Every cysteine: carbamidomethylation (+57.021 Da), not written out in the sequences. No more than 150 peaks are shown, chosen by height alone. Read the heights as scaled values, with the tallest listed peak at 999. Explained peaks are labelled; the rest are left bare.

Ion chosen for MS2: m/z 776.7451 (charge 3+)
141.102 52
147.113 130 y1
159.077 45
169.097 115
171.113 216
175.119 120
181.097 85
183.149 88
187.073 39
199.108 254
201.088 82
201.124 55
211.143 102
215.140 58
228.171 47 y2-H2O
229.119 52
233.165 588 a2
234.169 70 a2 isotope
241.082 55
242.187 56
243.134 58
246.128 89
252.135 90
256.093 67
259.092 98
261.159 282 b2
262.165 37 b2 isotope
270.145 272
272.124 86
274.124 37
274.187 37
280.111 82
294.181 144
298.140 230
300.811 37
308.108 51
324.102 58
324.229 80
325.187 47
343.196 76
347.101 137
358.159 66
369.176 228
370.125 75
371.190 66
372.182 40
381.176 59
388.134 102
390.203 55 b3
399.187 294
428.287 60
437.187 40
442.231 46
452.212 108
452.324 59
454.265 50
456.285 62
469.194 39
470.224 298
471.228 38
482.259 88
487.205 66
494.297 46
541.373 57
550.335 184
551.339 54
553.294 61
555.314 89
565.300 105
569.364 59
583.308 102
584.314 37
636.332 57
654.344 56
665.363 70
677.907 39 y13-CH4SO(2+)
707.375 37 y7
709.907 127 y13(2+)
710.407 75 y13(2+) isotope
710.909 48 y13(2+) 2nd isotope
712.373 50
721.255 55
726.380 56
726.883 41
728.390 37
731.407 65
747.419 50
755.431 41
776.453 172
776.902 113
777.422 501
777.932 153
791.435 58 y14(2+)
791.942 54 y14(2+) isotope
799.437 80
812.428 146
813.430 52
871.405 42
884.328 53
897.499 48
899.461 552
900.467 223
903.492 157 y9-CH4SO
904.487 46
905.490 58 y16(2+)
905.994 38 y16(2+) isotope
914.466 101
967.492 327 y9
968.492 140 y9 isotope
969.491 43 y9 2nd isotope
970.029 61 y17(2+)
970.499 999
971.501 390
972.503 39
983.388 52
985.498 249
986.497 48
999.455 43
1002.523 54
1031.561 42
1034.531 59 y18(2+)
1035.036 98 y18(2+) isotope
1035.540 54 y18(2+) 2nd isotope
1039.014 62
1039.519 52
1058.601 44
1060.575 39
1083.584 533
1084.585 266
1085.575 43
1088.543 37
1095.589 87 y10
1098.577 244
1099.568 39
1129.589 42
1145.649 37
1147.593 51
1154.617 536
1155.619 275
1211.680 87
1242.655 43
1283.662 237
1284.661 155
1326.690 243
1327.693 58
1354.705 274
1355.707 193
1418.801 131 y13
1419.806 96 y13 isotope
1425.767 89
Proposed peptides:
* FLEEEVYPLLKPYGSVM[+15.9949]AVK (probable, 90%)
PTMs: oxidation on M17
Calculated mass: 2327.2123 Da
Matched intensity: 17%
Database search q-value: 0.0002
Species: Rattus norvegicus
Order not fixed by the main ion series: F1-L2, E5-V6, P8-L10, P12-Y13, G14-V19
Apparently also in the isolation window: TPAEALASFDYIVR/2 at m/z 776.91, with 175.119 = y1 | 199.108 = b2 | 270.145 = b3 | 274.187 = y2 | 399.187 = b4 | 470.224 = b5 | 550.335 = y4 | 583.308 = b6 | 654.344 = b7 | 665.363 = y5 | 812.428 = y6 | 899.461 = y7 | 970.499 = y8 | 1083.584 = y9 | 1154.617 = y10 | 1283.662 = y11 | 1354.705 = y12

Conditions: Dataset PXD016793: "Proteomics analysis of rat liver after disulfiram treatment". Species: Rattus norvegicus. Conditions of this sample: strain: Sprague-Dawley; material: liver; treatment: disulfiram; dose: 100 mg/kg body weight; medium: standard diet; time: 12 weeks. For digestion, trypsin was used. MS instrument: Q Exactive | fragmentation: HCD.